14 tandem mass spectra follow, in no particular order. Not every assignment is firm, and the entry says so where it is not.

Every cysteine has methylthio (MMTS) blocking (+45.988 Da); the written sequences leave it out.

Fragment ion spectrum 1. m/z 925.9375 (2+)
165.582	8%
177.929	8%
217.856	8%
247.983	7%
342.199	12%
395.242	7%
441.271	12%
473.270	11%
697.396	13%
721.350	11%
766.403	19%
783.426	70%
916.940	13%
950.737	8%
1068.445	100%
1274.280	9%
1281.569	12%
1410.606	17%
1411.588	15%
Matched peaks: b3+ at 342.199 | b4+ at 441.271 | y4+ at 473.270 | b7-NH3+ at 766.403 | b7+ at 783.426 | precursor-H2O++ at 916.940 | y9+ at 1068.445 | y11+ at 1281.569 | y12+ at 1410.606
Hits:
* DLLVENVPYCDAPTQK (0.90)
Precursor error: +0.8 ppm; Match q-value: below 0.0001; Observed mass: 1849.860 Da; Order taken from the database: D1-L3, N6-V7, P8-A12, P13-K16

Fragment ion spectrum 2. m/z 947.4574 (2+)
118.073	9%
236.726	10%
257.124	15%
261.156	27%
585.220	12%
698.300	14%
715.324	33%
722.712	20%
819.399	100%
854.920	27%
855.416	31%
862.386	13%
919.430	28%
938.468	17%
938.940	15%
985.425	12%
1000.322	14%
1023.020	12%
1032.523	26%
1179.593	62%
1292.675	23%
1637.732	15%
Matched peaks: b3+ at 257.124 | y3+ at 261.156 | b6-NH3+ at 585.220 | b7-NH3+ at 698.300 | b7+ at 715.324 | y15++ at 819.399 | y16++ at 854.920 | y16++ isotope at 855.416 | b8+ at 862.386 | y9+ at 919.430 | precursor-NH3++ at 938.940 | y10+ at 1032.523 | y11+ at 1179.593 | y12+ at 1292.675
Hits:
* ANAPCVIFIDELDSVGGK (0.90)
Precursor error: -0.5 ppm; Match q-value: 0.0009; Observed mass: 1892.900 Da; Order taken from the database: A1-N2, P4-V6, D10-V15, G16-K18

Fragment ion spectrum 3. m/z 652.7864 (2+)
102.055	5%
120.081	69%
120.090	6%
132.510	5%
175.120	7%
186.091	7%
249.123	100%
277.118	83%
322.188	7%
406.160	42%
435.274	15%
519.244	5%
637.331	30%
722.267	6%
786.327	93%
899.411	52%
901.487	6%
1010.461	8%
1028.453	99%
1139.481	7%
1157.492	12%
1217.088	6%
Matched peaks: imm E at 102.055 | imm F at 120.081 | y1+ at 175.120 | a2+ at 249.123 | b2+ at 277.118 | y2+ at 322.188 | b3+ at 406.160 | y3+ at 435.274 | b4+ at 519.244 | y5+ at 637.331 | y6+ at 786.327 | y7+ at 899.411 | y8+ at 1028.453 | y9-H2O+ at 1139.481 | y9+ at 1157.492
Hits:
* FEELCSDLFR (0.99)
Precursor error: +0.4 ppm; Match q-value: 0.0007; Observed mass: 1303.558 Da; Order taken from the database: S6-D7

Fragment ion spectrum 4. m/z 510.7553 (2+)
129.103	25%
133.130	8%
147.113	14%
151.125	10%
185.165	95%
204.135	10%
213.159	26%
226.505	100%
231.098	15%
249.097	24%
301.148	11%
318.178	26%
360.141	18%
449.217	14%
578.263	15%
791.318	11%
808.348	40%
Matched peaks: y1-H2O+ at 129.103 | y1+ at 147.113 | a2+ at 185.165 | y2+ at 204.135 | b2+ at 213.159 | TE internal at 231.098 | y3-NH3+ at 301.148 | y3+ at 318.178 | TEE internal at 360.141 | y4+ at 449.217 | y5+ at 578.263 | y7-NH3+ at 791.318 | y7+ at 808.348
Hits:
* VITEEMNGK (0.99)
Precursor error: +0.3 ppm; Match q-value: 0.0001; Observed mass: 1019.496 Da; Order taken from the database: V1-I2, T3-E4

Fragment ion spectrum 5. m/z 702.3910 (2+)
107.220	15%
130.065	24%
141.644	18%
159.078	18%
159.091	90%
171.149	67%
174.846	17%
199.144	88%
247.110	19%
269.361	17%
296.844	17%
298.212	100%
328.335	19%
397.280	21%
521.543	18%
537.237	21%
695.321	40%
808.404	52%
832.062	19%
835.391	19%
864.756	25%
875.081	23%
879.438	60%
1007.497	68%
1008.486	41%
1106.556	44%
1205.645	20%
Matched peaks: SA internal at 159.078 | a2+ at 171.149 | b2+ at 199.144 | b3+ at 298.212 | b4+ at 397.280 | y6+ at 695.321 | y7+ at 808.404 | y8+ at 879.438 | y9+ at 1007.497 | y11+ at 1205.645
Hits:
* VVVVQAISALCQK (0.99)
Precursor error: -0.1 ppm; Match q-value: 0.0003; Observed mass: 1402.767 Da; Order taken from the database: S8-K13

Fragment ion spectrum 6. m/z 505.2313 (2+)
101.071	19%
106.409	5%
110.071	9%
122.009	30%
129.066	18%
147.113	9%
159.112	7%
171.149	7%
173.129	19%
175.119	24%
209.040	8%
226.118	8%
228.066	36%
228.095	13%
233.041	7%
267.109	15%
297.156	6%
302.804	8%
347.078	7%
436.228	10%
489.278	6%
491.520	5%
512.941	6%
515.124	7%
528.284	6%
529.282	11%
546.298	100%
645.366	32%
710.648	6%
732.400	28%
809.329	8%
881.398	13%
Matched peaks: a2+ at 101.071 | b2+ at 129.066 | y1+ at 175.119 | y4+ at 489.278 | y5-H2O+ at 528.284 | y5+ at 546.298 | y6+ at 645.366 | y7+ at 732.400 | y8+ at 881.398
Hits:
* GACSVGTNVR (0.99)
Precursor error: -0.0 ppm; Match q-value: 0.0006; Observed mass: 1008.448 Da; Order taken from the database: G1-A2, T7-V9

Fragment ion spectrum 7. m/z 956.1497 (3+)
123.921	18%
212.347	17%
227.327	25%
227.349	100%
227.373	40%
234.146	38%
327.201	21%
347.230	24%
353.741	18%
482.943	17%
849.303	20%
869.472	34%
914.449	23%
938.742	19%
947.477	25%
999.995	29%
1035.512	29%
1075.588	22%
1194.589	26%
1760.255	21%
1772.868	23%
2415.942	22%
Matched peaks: y2+ at 234.146 | b3+ at 327.201 | y3+ at 347.230 | b9+ at 869.472 | y17++ at 914.449 | y11+ at 1194.589
Hits:
* NLVSEAIAAGIFNDLGSGSNIDLCVISK (0.60)
* other (0.40)
Observed mass: 2865.427 Da

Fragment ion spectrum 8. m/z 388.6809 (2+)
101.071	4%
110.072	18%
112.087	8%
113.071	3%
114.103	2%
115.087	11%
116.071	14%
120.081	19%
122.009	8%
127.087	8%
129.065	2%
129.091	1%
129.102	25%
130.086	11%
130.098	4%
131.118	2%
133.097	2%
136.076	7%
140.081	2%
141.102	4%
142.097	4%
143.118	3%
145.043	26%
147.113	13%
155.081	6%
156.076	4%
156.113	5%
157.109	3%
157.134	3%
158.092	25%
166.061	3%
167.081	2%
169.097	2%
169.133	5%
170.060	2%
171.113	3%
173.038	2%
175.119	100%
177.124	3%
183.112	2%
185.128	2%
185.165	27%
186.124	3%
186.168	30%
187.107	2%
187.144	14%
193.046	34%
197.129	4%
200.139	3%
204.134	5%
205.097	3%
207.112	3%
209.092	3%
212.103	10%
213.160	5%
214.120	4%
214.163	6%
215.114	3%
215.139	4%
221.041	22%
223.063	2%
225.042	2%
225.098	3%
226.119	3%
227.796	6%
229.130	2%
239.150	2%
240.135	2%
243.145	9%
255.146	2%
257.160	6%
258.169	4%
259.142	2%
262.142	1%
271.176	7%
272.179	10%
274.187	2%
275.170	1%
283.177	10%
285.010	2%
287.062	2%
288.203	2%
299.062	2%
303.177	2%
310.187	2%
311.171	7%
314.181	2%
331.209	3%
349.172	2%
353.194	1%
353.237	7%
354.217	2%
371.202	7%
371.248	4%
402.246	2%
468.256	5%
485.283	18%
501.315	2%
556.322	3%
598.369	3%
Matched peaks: imm R-NH3 at 112.087 | a1+ at 122.009 | y1-H2O+ at 157.109 | y1-NH3+ at 158.092 | y1+ at 175.119 | a2+ at 193.046 | PGG internal at 212.103 | GGV internal at 214.120 | b2+ at 221.041 | APG internal at 226.119 | AAP internal at 240.135 | y5++ at 243.145 | y2-NH3+ at 257.160 | y2+ at 274.187 | PGGV internal at 311.171 | y7++ at 314.181 | y3+ at 331.209 | y4-NH3+ at 371.202 | y5-NH3+ at 468.256 | y5+ at 485.283 | y6+ at 556.322
Hits:
* CAAPGGVR (0.98)
Precursor error: +0.4 ppm; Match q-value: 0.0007; Observed mass: 775.347 Da; Order taken from the database: P4-G5

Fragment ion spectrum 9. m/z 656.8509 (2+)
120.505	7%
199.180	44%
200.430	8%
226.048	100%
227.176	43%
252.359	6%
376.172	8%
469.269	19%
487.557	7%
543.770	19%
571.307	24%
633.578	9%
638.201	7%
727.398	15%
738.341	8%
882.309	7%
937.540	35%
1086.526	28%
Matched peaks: a2+ at 199.180 | b2+ at 227.176 | b3+ at 376.172 | y9++ at 469.269 | y10++ at 543.770 | y5+ at 571.307 | y7+ at 727.398 | y9+ at 937.540 | y10+ at 1086.526
Hits:
* IICPIGVPETPK (0.90)
Precursor error: -4.4 ppm; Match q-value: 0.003; Observed mass: 1311.687 Da; Order taken from the database: P4-I5, G6-V7, P8-K12

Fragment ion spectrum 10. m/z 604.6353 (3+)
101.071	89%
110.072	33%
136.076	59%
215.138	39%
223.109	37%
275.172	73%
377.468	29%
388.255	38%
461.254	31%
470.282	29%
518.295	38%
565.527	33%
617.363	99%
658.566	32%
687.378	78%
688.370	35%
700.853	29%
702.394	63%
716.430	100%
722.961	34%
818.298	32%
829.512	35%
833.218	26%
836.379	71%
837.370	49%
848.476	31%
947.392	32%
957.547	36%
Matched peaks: imm Q at 101.071 | imm H at 110.072 | a2+ at 215.138 | y3+ at 275.172 | y4+ at 388.255 | b4-H2O+ at 461.254 | y7+ at 687.378 | b6-H2O+ at 702.394 | y8+ at 836.379 | b8+ at 848.476 | y9-NH3+ at 947.392
Hits:
* EIVHIQAGQCGNQIGAK (0.45)
* EIVHLQAGQCGNQIGAK (0.45)
Observed mass: 1810.884 Da

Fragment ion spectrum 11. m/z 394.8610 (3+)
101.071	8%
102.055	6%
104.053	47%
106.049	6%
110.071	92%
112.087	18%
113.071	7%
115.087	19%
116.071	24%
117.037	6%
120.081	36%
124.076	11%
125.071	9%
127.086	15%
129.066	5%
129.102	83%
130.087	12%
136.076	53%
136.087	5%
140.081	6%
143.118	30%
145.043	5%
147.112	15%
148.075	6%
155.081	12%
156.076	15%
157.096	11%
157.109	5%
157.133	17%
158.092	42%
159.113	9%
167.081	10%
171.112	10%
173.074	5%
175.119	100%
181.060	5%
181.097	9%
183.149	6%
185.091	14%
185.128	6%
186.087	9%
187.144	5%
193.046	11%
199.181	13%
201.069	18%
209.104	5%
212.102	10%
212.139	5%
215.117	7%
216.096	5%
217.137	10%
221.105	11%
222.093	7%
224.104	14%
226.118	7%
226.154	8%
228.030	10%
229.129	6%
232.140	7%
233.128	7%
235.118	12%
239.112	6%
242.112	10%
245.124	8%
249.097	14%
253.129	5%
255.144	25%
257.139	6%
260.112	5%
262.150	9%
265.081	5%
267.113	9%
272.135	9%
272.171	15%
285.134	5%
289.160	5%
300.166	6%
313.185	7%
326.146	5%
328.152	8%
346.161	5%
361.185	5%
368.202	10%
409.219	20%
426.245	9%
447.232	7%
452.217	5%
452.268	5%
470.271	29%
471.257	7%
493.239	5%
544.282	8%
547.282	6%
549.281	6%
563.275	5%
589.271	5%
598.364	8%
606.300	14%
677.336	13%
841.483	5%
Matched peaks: imm R-NH3 at 112.087 | a2+ at 127.086 | b2+ at 155.081 | y1-H2O+ at 157.109 | y1-NH3+ at 158.092 | y1+ at 175.119 | b3+ at 212.102 | y2-NH3+ at 215.117 | y2+ at 232.140 | b5++ at 233.128 | b6-NH3++ at 253.129 | y3-NH3+ at 272.135 | y3+ at 289.160 | y14++ at 563.275
Hits:
* GPGPRGGGSGGGGGR (0.40)
* other (0.60)
Observed mass: 1181.561 Da

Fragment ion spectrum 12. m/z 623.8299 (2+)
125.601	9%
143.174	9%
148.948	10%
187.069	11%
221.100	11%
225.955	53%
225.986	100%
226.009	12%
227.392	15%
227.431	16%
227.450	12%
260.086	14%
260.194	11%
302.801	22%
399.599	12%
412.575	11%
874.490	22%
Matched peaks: b3+ at 260.086 | y2+ at 260.194 | y8+ at 874.490
Hits:
* GDSLDSVEALIK (0.40)
* GDSLDSVEALLK (0.40)
* other (0.20)
Observed mass: 1245.645 Da

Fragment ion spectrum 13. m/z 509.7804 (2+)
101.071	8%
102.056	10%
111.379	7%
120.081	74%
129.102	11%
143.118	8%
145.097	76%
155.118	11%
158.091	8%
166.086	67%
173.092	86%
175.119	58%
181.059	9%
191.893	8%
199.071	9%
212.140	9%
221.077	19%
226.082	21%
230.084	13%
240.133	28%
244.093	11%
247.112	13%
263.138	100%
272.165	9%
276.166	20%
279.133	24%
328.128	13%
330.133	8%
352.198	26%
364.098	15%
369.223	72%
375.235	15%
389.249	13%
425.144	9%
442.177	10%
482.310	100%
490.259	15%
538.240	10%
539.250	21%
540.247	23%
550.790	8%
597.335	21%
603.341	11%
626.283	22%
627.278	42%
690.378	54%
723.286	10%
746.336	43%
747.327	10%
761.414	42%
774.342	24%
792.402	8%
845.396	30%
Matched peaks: y1-NH3+ at 158.091 | y1+ at 175.119 | b3-H2O+ at 240.133 | y3+ at 375.235 | y4+ at 490.259 | y5+ at 603.341 | y6+ at 690.378 | y7+ at 761.414
Hits:
* GSLASLDSLR (0.98)
Precursor error: +0.8 ppm; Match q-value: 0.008; Observed mass: 1017.546 Da; Order taken from the database: G1-L3, S8-L9

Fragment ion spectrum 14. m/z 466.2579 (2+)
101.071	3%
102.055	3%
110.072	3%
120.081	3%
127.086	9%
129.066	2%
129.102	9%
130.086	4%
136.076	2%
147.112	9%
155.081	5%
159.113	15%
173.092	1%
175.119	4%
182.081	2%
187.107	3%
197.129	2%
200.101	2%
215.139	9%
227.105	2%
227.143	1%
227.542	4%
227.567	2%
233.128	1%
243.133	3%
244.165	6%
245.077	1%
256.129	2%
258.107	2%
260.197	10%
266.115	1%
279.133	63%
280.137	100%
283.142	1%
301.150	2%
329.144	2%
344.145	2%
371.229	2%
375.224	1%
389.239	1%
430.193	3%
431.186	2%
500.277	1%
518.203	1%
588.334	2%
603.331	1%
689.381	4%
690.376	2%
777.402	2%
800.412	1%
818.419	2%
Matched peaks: imm Q at 101.071 | imm E at 102.055 | y1-H2O+ at 129.102 | y1-NH3+ at 130.086 | y1+ at 147.112 | a2+ at 215.139 | b2+ at 243.133 | y2+ at 260.197 | y3-H2O+ at 371.229 | y3+ at 389.239 | y5+ at 588.334 | y6+ at 689.381 | y7-H2O+ at 800.412 | y7+ at 818.419
Hits:
* IETAQELK (0.95)
Precursor error: -1.0 ppm; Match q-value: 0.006; Observed mass: 930.501 Da; Order taken from the database: A4-Q5

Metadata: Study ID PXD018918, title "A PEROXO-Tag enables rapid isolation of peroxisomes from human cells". The biological source of the sample is Homo sapiens. Recorded for this sample: strain: HEK293T; material: whole-cell lysate; extract: none (whole-cell digest); pool: Control-PEROXO and HA-PEROXO cells combined, high pH fractionated. The proteins underwent trypsin digestion. What were the spectra measured on? Q Exactive HF-X.